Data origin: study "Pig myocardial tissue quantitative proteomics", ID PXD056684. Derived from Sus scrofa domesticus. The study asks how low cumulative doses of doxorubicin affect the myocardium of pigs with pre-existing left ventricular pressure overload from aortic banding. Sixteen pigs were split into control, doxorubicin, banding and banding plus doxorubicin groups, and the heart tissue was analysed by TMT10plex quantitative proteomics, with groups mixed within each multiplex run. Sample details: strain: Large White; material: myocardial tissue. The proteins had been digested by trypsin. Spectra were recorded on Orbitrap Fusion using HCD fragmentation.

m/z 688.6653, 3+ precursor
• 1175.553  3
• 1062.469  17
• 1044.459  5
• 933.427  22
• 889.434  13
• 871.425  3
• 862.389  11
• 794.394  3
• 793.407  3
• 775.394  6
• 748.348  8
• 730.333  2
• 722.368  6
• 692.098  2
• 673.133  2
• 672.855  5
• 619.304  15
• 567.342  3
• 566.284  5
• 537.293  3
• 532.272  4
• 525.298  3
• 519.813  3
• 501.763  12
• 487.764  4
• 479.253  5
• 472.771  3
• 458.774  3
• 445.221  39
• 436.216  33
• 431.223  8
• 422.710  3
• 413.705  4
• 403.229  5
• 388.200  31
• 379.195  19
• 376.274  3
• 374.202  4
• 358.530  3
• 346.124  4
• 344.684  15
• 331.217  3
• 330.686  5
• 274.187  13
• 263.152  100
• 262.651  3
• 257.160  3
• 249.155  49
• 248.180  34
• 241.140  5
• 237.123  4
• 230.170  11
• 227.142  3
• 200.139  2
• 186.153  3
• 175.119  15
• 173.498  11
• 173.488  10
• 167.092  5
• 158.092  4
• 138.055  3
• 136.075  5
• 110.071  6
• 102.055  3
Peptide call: (tmt)-TH(cam)YSNIEANESEEVR
Conf.: 0.90
Elemental formula: C83[13C]4H135N24[15N]O33
Precursor error: -0.9 ppm
Neutral mass: 2062.974 Da
Stretches of unproven order: none
Annotation: Imm-E (102.055), Imm-H (110.071), Imm-Y (136.075), y1-17 (158.092), y1 (175.119), tag ion (230.170), y2-17 (257.160), b2^2+ (263.152), y2 (274.187), b1 (331.217), b3^2+ (344.684), int ESE (346.124), b4-18^2+ (379.195), b4^2+ (388.200), y3 (403.229), b5-18^2+ (436.216), b5^2+ (445.221), b6^2+ (501.763), b2 (525.298), y4 (532.272), b7^2+ (566.284), y5 (619.304), y6-18 (730.333), y6 (748.348), b4 (775.394), y7 (862.389), b5-18 (871.425), b5 (889.434), y8 (933.427), y9-18 (1044.459), y9 (1062.469), y10 (1175.553)